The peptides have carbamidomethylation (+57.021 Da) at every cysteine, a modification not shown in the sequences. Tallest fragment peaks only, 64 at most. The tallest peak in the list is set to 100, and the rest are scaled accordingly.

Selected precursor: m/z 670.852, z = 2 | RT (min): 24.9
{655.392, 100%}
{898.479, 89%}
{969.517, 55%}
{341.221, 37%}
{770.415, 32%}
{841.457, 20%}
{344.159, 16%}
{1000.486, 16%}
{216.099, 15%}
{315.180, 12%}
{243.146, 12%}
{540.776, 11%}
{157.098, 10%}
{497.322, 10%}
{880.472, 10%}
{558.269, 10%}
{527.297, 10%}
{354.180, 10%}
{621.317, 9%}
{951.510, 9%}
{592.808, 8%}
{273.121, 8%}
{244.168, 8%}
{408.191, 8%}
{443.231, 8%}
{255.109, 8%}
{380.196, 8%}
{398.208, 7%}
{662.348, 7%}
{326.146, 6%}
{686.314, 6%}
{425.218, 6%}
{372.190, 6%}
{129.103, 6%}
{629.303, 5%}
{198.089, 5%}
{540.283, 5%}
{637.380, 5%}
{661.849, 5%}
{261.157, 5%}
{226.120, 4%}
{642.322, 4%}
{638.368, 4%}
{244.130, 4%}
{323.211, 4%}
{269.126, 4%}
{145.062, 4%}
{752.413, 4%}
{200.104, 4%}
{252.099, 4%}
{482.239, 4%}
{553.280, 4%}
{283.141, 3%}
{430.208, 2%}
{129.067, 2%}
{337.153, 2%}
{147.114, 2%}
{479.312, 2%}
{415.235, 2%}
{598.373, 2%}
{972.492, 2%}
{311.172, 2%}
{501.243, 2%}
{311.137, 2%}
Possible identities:
#1 VGSQAGADGTRPPK (99%)
PTMs: none; Elemental formula: C55H93N19O20; Theoretical neutral mass: 1339.6844 Da; Matched intensity: 87%; From protein: Oxidoreductase-like domain-containing protein 1 (OXLD1, Q5BKU9); Species: Homo sapiens; Observed mass: 1339.689 Da; Residues the ladder does not order: none
Assigned peaks: y1 (147.114), y2 (244.168), y3 (341.221), y4 (497.322), y5 (598.373), y6 (655.392), y7 (770.415), y8 (841.457), y9 (898.479), y10 (969.517), y12^2+ (592.808), y13^2+ (621.317), b2 (157.098), b3 (244.130), b4 (372.190), b5 (443.231), b8 (686.314), b11 (1000.486), y3-18 (323.211), y4-18 (479.312), y6-18 (637.380), y6-17 (638.368), y7-18 (752.413), y9-18 (880.472), y10-18 (951.510), y11-18^2+ (540.283), y11-17^2+ (540.776), b3-18 (226.120), b4-18 (354.180), b5-18 (425.218), b6-18 (482.239), b7-18 (553.280), a2 (129.103), a5 (415.235), a11 (972.492), prec-18^2+ (661.849), int AG (129.067), int GS (145.062), int SQ-18 (198.089), int QA (200.104), int SQ (216.099), int GSQ-18 (255.109), int GSQ (273.121), int GTR (315.180), int GSQA (344.159), int DGTR (430.208), prec-18^2+ isotope (662.348)

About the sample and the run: The sample was obtained from Homo sapiens. Peptide fragmentation: HCD.